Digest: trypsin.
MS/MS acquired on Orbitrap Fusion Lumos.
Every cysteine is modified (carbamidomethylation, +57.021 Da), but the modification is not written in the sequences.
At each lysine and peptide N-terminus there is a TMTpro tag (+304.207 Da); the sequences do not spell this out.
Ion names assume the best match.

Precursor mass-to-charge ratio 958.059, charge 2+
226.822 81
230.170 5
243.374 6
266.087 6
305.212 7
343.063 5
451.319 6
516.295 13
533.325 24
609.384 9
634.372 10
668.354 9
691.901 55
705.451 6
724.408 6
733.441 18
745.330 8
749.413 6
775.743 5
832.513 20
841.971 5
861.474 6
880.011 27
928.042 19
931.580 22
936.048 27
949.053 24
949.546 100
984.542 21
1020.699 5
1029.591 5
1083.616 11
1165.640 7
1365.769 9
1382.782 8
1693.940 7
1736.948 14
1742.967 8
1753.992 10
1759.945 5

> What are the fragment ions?
305.212 (whole tag), 516.295 (y4), 533.325 (b2), 634.372 (b3), 691.901 (y12(2+)), 705.451 (a4), 733.441 (b4), 749.413 (y13(2+)), 832.513 (b5), 931.580 (b6), 949.053 (precursor-H2O(2+)), 949.546 (precursor-NH3(2+)), 984.542 (y8), 1083.616 (y9), 1165.640 (y10-NH3), 1365.769 (y12-NH3), 1382.782 (y12)

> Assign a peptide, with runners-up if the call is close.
{"LDTVVVPTNRPMIR": "99%"}

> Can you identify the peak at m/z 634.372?
It is b3 at m/z 634.372: the first 3 residues (LDT), charge 1+.

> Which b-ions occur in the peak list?
b2, b3, b4, b5 and b6.